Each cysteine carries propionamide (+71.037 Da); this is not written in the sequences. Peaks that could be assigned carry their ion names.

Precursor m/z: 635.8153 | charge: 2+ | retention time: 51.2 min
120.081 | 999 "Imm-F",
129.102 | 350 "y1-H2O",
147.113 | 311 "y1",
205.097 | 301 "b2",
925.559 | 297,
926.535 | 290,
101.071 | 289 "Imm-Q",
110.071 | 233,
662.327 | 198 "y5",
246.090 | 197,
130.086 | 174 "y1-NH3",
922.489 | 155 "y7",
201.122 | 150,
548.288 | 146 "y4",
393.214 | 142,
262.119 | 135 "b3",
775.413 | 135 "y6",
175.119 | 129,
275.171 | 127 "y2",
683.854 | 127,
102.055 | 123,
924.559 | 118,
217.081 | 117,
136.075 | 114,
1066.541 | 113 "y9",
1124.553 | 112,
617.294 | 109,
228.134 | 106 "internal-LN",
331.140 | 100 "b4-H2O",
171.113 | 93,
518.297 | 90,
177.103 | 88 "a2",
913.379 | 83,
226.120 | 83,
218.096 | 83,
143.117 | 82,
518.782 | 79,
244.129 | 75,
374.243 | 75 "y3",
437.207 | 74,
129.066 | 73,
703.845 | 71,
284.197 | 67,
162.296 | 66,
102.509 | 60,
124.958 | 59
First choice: FGGSFLNCVQK [very strong, 99%]
Modified residues: only the fixed ones
Monoisotopic mass: 1269.6176 Da
Error: -1.2 ppm
Bond coverage: 9 of 10
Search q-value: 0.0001
Source protein: Queuosine 5'-phosphate N-glycosylase/hydrolase (QNG1, Q1JP73)
Position in protein: 163-173
Taxon: Bos taurus

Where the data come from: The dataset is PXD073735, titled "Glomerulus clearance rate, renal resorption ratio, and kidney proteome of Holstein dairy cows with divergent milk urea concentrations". Sample source (organism): Bos taurus. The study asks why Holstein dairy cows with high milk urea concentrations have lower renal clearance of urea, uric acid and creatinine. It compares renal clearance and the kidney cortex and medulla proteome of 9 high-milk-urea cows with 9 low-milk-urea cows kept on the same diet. Conditions of this sample: strain: German Holstein; material: kidney cortex and medulla; medium: total mixed ration, 15% crude protein. Proteolytic enzyme: trypsin. The mass spectrometer used for acquisition was Q Exactive HF.